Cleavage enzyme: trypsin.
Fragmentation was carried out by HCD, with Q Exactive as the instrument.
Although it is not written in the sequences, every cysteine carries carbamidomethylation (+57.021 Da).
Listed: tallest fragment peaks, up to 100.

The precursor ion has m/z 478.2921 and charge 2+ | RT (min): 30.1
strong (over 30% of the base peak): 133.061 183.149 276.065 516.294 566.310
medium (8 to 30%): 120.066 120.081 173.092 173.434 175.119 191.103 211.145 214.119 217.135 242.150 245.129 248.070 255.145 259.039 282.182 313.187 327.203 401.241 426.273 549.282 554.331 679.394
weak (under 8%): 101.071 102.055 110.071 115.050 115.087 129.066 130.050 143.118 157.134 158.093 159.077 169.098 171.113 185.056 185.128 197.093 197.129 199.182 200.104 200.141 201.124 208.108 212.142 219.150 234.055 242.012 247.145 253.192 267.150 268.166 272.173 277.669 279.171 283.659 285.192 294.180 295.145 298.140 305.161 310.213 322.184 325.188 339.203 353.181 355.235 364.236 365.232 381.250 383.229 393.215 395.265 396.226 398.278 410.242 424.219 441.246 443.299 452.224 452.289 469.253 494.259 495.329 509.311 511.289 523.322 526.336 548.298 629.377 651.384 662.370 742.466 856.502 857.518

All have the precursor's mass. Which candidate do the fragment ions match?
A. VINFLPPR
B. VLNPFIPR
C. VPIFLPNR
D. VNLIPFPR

It's D: VNLIPFPR. Ion matches (b and y): 5 for A, 5 for B, 4 for C and 8 for D.

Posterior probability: 0.99
What each peak is: y1 at 175.119, y2 at 272.173, y4 at 516.294, y5 at 629.377, y6 at 742.466, y7 at 856.502, b2 at 214.119, b3 at 327.203, y1-NH3 at 158.093, y2-NH3 at 255.145, b2-NH3 at 197.093, Imm-F at 120.081